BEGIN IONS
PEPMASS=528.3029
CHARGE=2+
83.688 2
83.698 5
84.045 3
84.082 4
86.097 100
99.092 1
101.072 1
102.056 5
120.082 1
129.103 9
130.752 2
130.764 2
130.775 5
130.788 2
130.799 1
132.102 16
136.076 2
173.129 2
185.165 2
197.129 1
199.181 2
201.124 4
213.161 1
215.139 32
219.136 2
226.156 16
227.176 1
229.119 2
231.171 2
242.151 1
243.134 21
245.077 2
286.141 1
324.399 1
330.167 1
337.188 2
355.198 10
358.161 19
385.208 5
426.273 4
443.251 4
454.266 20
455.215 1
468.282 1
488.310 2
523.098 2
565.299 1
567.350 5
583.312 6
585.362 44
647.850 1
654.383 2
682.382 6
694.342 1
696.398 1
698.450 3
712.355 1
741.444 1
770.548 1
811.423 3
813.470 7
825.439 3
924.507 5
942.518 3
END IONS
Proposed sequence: IEDIPKEVL
How sure: 0.99
Elemental formula: C48H82N10O16
Monoisotopic mass: 1054.5910 Da
Mass error: +0.2 ppm
Share of listed intensity explained: 80%
Backbone bonds with an ion: 8 of 8
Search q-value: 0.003
Protein: Coiled-coil domain-containing protein 25 (CCDC25, Q86WR0)
Position in protein: 60-68
Marked peaks: 84.05 [immonium E-H2O]; 84.08 [immonium K-NH3]; 86.10 [immonium L/I]; 102.06 [immonium E]; 132.10 [y(1)]; 201.12 [internal DI-CO]; 213.16 [y(2)-H2O]; 215.14 [a(2)]; 226.16 [internal PK]; 229.12 [internal DI]; 231.17 [y(2)]; 243.13 [b(2)]; 245.08 [internal ED]; 330.17 [a(3)]; 337.19 [internal PKE-H2O]; 355.20 [internal PKE]; 358.16 [b(3)]; 454.27 [internal DIPK]; 455.22 [internal EDIP]; 468.28 [internal IPKE]; 488.31 [y(4)]; 567.35 [y(5)-H2O]; 585.36 [y(5)]; 696.40 [b(6)]; 698.45 [y(6)]; 813.47 [y(7)]; 825.44 [b(7)]; 924.51 [b(8)]; 942.52 [y(8)]

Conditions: Sample: Homo sapiens. The sample: material: leukemic blasts; clinical group: acute myeloid leukemia; extract: MHC class I peptides. There was no protease digestion in this experiment. Measurements were performed with Q Exactive HF as the instrument.